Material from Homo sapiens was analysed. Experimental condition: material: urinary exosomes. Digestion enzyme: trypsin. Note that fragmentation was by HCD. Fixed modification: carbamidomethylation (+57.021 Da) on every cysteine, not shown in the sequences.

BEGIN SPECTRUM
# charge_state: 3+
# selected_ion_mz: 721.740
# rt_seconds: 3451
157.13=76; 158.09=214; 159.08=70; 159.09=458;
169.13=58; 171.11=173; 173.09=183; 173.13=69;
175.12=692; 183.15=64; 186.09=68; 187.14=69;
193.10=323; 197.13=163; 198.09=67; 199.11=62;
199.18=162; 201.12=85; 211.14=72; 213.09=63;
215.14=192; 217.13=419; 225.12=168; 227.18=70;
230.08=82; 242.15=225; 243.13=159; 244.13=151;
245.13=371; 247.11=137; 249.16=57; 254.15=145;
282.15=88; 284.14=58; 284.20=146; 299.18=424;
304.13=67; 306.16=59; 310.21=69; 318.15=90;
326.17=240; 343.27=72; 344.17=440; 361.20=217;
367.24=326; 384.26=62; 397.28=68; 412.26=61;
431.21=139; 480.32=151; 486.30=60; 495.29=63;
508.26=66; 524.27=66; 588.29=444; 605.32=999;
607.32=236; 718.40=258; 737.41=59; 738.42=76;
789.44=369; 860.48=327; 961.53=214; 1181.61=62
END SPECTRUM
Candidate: LQGLLETLLGYTAAIPFWR selected as M+1
Assignment confidence: highly likely, 90%
Elemental formula: C104H160N24O26
Calculated mass: 2161.1936 Da
From protein: Protein tweety homolog 3 (TTYH3, Q9C0H2)
Residues: 171-189
Matched peaks: y1-17 (158.09) | imm. W (159.09) | internal-GL (171.11) | internal-TA (173.09) | y1 (175.12) | internal-IP-28 (183.15) | internal-QG (186.09) | internal-TL-28 (187.14) | internal-TL-18 (197.13) | internal-LL-28 (199.18) | internal-IP (211.14) | internal-TL (215.14) | internal-PF-28 (217.13) | b2-17 (225.12) | internal-LL (227.18) | b2 (242.15) | internal-LE (243.13) | internal-TAA (244.13) | internal-PF (245.13) | b3-17 (282.15) | internal-GLL (284.20) | b3 (299.18) | y2-17 (344.17) | y2 (361.20) | a4 (384.26) | b4 (412.26) | internal-PFW (431.21) | y3 (508.26) | y4-17 (588.29) | y4 (605.32) | y5 (718.40) | b7-18 (737.41) | y6 (789.44) | y7 (860.48) | y8 (961.53) | y10 (1181.61)